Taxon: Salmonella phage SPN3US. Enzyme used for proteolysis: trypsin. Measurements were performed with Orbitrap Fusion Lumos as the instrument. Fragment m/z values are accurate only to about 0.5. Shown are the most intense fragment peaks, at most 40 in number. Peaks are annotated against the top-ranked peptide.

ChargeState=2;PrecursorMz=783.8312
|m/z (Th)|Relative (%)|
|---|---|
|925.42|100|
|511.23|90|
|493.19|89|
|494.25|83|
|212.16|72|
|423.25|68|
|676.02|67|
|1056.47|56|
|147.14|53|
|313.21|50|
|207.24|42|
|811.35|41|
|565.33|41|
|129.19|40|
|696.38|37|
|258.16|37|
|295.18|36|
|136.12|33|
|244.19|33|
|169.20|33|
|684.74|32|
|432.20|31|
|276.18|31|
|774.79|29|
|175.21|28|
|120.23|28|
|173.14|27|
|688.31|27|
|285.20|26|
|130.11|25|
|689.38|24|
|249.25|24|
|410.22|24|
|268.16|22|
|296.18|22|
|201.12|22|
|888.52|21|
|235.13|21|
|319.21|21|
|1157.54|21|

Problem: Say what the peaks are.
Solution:
120.23 → imm(F)
129.19 → y1-18
147.14 → y1
268.16 → a3
276.18 → y2
296.18 → b3
410.22 → b4
423.25 → y3
493.19 → b5-18
511.23 → b5
565.33 → y5
684.74 → y12(2+)
696.38 → y6
774.79 → precursor-18(2+)
811.35 → y7
925.42 → y8
1056.47 → y9
1157.54 → y10

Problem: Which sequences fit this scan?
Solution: [-17.0265]-QSPNTMNDMAAFEK
Confidence in the match: high, 99%
Other possibilities: n/a

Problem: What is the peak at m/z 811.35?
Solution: m/z 811.35, ion y7, the last 7 residues (DMAAFEK), charge 1+.

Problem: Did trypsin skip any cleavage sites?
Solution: Zero missed sites.

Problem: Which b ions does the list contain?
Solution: b3, b4 and b5.